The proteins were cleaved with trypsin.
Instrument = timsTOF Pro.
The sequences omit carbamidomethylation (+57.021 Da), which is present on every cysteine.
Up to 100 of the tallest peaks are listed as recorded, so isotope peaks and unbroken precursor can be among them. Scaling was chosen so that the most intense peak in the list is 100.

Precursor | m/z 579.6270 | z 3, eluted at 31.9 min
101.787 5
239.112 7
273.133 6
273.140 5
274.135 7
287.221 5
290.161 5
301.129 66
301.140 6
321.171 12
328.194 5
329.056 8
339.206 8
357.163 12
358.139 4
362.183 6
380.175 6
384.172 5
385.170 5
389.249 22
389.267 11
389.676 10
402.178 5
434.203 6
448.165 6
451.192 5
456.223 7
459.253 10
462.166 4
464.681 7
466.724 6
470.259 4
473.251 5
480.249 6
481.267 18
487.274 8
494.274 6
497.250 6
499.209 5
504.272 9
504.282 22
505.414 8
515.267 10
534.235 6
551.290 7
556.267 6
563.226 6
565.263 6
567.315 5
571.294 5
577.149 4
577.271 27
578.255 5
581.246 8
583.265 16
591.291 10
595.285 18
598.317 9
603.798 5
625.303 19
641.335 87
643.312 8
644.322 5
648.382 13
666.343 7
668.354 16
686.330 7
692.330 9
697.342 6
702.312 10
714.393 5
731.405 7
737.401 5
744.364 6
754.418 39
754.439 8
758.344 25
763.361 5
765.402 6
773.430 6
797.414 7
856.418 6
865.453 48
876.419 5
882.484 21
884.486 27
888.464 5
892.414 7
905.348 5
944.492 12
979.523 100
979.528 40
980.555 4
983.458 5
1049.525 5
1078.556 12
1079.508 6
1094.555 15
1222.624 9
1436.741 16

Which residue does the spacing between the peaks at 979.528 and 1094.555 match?
Here the gap is 115.027, a match for aspartate (D) with its residue mass of 115.027.

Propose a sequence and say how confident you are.
YHTLQDPQLHDTLR, almost certain

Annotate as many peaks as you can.
239.11 (internal-HT); 273.13 (a2); 301.13 (b2); 321.17 (y5++); 384.17 (b3-H2O); 389.25 (y3); 402.18 (b3); 481.27 (y8-H2O++); 497.25 (b4-H2O); 504.28 (y4); 515.27 (b4); 591.29 (internal-PQLHD); 625.30 (b5-H2O); 641.34 (y5); 643.31 (b5); 668.35 (y11++); 692.33 (internal-PQLHDT); 737.40 (y6-NH3); 754.42 (y6); 758.34 (b6); 865.45 (y7-NH3); 882.48 (y7); 979.53 (y8); 983.46 (b8); 1079.51 (b9-NH3); 1094.56 (y9); 1222.62 (y10); 1436.74 (y12)

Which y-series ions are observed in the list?
y3, y4, y5, y6, y7, y8, y9, y10, y11 and y12.

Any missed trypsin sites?
Zero.

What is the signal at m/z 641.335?
The ion observed at m/z 641.335 is y5. It represents the last 5 residues (HDTLR), charge 1+.

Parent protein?
Serpin domain-containing protein (GSONMT00060072001, A0A060WQ76, Oncorhynchus mykiss), residues 171 to 184; the same sequence is also encoded elsewhere (other genes: 7).